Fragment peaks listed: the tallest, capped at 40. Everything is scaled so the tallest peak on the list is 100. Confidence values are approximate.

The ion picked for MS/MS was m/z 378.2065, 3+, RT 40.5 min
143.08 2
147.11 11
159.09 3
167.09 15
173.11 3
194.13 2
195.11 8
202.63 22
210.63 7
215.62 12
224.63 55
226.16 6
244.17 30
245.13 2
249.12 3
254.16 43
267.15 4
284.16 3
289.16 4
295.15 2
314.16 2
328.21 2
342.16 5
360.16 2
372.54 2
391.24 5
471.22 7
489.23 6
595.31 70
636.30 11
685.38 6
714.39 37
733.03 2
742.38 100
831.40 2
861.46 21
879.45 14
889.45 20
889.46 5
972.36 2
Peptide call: RPH(cam)FFFPK
Match confidence: leaning, 75%
Close rivals: (cam)-RPHFFFPK, doubtful, 10%
Assignments for the leading candidate: b5 = 742.38; b4 = 595.31; b3^2 = 224.63; b2 = 254.16; a5 = 714.39; y2 = 244.17; a6 = 861.46; b6 = 889.45; y6 = 879.45; b3-H2O^2 = 215.62; y1 = 147.11; int H(cam)FFF = 636.30; y2-H2O = 226.16; y5 = 685.38; int H(cam)FF = 489.23; y3 = 391.24; int H(cam)F = 342.16; b4-H2O^2 = 289.16; precursor-NH3^3 = 372.54; int H(cam)F-CO = 314.16; int FP = 245.13

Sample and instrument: The sample is from Homo sapiens. Recorded for this sample: material: laser-microdissected glomeruli (FFPE kidney biopsy); clinical group: C3 glomerulonephritis. Enzymatic digestion was performed using trypsin.